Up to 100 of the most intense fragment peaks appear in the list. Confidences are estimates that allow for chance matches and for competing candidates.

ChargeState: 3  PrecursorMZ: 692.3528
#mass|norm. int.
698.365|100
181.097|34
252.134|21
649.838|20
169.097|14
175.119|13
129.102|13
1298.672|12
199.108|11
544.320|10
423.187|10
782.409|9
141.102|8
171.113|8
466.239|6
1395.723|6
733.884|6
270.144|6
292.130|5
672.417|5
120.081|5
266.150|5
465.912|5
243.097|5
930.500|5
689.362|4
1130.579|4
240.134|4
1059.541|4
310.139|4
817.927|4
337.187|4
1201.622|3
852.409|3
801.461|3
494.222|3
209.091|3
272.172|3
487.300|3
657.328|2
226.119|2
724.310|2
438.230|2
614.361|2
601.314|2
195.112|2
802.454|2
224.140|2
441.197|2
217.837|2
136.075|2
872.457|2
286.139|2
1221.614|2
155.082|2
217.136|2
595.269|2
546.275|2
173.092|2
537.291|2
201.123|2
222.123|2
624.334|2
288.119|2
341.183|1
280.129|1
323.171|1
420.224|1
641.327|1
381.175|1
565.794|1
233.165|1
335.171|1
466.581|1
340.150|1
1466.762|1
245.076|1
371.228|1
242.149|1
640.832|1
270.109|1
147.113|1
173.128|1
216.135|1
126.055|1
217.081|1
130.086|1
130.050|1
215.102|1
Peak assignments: y1 +R at 175.12, y4 +PSK at 487.30, y5 +G at 544.32, y6 +K at 672.42, y7 +E at 801.46, y8 +E at 930.50, y9 +E at 1059.54, y10 +A at 1130.58, y10 2+ at 565.79, y11 +A at 1201.62, y11 2+ at 601.31, y12 +P at 1298.67, y12 2+ at 649.84, y13 +P at 1395.72, y13 2+ at 698.37, y14 +A at 1466.76, y14 2+ at 733.88, y15 2+ +P at 782.41, y16 2+ +A at 817.93, b2 +(ac)-AE at 243.10, b3 +P at 340.15, b4 +T at 441.20, y12-H2O 2+ at 640.83, y12-NH3 2+ at 641.33, y13-H2O 2+ at 689.36, b4-H2O at 423.19, b5-H2O at 494.22, a2 at 215.10, internal-AP-CO at 141.10, internal-GP at 155.08, internal-AP at 169.10, internal-PT-CO at 171.11, internal-TA at 173.09, internal-PT-H2O at 181.10, internal-PP at 195.11, internal-PT at 199.11, internal-SK at 216.14, internal-APA at 240.13, internal-PTA-H2O at 252.13, internal-PAP at 266.15, internal-PTA at 270.14, internal-APAP at 337.19, internal-TAPA at 341.18, internal-PPAAEE at 595.27
Proposed sequence: (ac)-AEPTAPAPPAAEEEKGPSKR
Confidence in the match: confident
Chemical formula: C89H143N25O32; Calculated mass: 2074.0331 Da; Precursor error: +1.7 ppm; Order taken from the database: A1-E2, P17-K19

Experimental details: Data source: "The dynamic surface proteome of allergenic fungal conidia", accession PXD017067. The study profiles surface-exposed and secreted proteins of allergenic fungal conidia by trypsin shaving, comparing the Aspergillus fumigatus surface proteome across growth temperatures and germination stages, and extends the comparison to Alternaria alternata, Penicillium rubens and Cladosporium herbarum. The sample: organism: Alternaria alternata; material: resting conidia. The proteins had been digested by trypsin. Data acquired on Q Exactive.